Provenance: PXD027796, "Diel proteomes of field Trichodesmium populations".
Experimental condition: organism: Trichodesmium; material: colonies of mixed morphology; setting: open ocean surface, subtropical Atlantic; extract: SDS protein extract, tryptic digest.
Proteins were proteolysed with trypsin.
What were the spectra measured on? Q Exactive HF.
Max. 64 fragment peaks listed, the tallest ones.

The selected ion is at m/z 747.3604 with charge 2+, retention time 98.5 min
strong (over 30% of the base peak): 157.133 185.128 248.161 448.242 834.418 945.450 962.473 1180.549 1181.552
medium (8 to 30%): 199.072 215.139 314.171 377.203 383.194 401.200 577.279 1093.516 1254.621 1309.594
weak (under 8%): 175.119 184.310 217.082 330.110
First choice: unknown
Measured neutral mass: 1492.706 Da